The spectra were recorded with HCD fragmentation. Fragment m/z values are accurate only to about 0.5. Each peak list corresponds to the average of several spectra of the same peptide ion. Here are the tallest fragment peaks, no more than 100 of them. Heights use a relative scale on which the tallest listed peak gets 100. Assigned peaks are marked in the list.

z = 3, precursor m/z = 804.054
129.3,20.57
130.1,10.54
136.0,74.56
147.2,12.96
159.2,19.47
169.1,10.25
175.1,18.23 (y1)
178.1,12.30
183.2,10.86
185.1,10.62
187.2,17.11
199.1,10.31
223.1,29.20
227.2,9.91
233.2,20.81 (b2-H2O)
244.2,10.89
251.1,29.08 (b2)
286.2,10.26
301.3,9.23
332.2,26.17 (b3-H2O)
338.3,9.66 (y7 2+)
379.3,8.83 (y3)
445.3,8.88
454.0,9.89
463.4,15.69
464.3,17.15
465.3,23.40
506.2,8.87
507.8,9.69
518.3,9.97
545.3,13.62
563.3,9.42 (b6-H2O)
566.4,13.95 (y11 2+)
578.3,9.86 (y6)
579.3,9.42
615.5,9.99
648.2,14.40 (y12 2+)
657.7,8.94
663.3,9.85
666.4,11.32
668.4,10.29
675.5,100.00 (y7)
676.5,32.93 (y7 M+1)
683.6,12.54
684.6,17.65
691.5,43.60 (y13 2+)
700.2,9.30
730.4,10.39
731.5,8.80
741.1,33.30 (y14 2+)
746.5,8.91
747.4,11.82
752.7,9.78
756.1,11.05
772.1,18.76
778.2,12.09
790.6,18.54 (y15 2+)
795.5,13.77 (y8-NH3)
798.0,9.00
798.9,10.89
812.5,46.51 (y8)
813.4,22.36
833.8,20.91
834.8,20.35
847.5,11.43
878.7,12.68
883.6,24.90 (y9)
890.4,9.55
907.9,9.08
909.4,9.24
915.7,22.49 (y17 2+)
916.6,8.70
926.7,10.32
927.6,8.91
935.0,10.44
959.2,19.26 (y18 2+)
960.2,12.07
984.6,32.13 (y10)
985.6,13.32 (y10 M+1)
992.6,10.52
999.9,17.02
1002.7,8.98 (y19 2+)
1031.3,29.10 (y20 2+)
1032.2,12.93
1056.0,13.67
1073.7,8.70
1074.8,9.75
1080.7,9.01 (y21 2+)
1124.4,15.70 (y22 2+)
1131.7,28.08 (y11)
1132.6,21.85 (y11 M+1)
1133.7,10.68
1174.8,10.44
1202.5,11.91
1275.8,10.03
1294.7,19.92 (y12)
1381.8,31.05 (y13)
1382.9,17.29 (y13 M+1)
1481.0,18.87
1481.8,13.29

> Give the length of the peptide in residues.
It has 23 residues.

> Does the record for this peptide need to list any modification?
Negative.

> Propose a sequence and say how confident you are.
1) YSVGSSYSVVSYFTAHPGAAGFR (0.99)